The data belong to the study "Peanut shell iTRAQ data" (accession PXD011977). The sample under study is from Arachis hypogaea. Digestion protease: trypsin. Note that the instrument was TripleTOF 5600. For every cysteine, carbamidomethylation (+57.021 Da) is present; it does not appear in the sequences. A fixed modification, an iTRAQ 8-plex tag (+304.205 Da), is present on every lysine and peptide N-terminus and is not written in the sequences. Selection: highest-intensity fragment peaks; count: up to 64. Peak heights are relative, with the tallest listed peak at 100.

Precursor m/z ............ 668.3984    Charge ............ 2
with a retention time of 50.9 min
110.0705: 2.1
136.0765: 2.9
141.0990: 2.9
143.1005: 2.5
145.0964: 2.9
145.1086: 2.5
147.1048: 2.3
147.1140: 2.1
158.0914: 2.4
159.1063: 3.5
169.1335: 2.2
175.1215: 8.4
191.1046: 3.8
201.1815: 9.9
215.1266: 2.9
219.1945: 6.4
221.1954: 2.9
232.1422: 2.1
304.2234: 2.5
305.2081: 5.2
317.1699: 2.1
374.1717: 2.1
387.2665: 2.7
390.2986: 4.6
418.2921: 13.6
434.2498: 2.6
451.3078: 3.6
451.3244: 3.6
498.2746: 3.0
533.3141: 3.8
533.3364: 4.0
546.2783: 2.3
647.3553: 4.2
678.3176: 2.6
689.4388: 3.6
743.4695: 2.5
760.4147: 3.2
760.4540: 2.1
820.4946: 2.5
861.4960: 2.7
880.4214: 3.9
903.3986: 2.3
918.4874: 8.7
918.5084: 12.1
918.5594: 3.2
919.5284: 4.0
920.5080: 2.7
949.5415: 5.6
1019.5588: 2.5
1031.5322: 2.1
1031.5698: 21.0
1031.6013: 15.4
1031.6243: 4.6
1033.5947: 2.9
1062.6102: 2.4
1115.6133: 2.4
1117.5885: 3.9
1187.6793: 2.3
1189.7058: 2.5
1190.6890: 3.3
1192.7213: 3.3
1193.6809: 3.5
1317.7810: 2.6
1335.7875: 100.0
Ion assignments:
y1 +R	175.1215
y3 +LV	387.2665
y5 +ME	647.3553
y7 +TL	861.4960
y8 +G	918.5084
b1 +I	418.2921
b4 +GTL	689.4388
b5 +M	820.4946
b6 +E	949.5415
b7 +L	1062.6102
y1-NH3	158.0914
a1	390.2986
Top hit: IGTLMELVR
Estimated confidence: confident
Other possibilities: nothing close
Formula: C52[13C]7H106N15[15N]O16S
Precursor error: -5.7 ppm
Intensity explained: 18%
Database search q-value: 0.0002
Precursor neutral mass: 1334.782 Da
Order taken from the database: T3-L4